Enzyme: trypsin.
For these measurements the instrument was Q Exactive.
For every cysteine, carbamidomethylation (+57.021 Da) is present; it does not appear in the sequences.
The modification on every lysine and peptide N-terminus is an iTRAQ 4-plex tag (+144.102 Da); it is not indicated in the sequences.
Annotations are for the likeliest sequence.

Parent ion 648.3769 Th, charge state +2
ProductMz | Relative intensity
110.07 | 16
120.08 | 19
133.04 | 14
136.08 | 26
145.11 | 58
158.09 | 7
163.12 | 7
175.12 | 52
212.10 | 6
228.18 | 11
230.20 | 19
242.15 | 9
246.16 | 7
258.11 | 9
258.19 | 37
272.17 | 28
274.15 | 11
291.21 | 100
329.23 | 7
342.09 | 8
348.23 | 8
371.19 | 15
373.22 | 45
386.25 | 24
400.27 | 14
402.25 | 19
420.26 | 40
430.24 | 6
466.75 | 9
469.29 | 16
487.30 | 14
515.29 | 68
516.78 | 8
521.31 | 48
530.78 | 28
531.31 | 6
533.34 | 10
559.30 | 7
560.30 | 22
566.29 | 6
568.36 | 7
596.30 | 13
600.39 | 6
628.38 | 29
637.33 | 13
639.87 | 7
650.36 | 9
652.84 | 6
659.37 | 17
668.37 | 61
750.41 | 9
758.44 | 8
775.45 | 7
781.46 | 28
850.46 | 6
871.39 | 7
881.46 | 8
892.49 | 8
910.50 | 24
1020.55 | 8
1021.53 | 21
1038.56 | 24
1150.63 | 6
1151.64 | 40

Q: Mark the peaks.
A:
  120.08 imm(F)
  145.11 intact tag
  230.20 a1
  258.11 internal QE
  258.19 b1
  291.21 y1
  371.19 internal QEI
  386.25 b2
  402.25 y2-H2O
  420.26 y2
  487.30 a3
  515.29 b3
  521.31 y3
  600.39 a4
  628.38 b4
  639.87 precursor-NH3^2
  650.36 y4-H2O
  668.37 y4
  775.45 b5
  781.46 y5
  892.49 y6-H2O
  910.50 y6
  1020.55 y7-H2O
  1021.53 y7-NH3
  1038.56 y7

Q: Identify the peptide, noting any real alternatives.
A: LQEIFTEK
Confidence in the match: almost certain, 99%

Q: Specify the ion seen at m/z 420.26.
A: The ion y2 gives the peak at m/z 420.26; it corresponds to the last 2 residues (EK), charge 1+.

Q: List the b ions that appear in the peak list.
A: b1, b2, b3, b4 and b5.